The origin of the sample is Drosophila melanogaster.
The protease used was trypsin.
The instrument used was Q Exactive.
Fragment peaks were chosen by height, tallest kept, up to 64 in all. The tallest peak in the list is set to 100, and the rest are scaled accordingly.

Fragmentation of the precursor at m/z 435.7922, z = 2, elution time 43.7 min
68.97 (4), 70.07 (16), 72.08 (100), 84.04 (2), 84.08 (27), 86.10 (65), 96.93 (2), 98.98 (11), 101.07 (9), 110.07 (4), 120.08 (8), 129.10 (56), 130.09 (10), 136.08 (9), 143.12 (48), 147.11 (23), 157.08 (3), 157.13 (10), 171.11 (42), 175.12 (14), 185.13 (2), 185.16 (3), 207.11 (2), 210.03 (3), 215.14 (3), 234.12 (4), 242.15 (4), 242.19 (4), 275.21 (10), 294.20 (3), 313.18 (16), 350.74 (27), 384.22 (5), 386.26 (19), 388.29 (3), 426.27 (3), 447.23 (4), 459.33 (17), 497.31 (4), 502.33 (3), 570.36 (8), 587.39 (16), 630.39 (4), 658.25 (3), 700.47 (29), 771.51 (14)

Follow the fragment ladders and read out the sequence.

The precursor is at m/z 435.7922, its charge is 2+, and its neutral mass is 869.570 Da.

y ions read from the C-terminal end; the starting point is water plus a proton (19.018):
y1 147.11: +128.09 = K
y2 275.21: +128.10 = K
y3 388.29: +113.08 = L/I
y4 459.33: +71.04 = A
y5 587.39: +128.06 = Q
y6 700.47: +113.08 = L/I
y7 771.51: +71.04 = A
Delta (MH+ - last y): 99.07 = V

Matched to VALQALKK, 869.570 Da calc. These steps cannot tell L from I.

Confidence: confident
Ion assignments: y1 at 147.11 | y2 at 275.21 | y3 at 388.29 | y4 at 459.33 | y5 at 587.39 | y5²⁺ at 294.20 | y6 at 700.47 | y6²⁺ at 350.74 | y7 at 771.51 | y7²⁺ at 386.26 | b2 at 171.11 | y1-H2O at 129.10 | y1-NH3 at 130.09 | y5-NH3 at 570.36 | a2 at 143.12 | int(AL-CO) at 157.13 | int(AL) at 185.13 | int(LQ) at 242.15 | int(LK) at 242.19 | int(ALQ) at 313.18 | int(ALQA) at 384.22 | int(LQAL) at 426.27 | V immonium at 72.08 | Q-NH3 immonium at 84.04 | K-NH3 immonium at 84.08 | L/I immonium at 86.10 | Q immonium at 101.07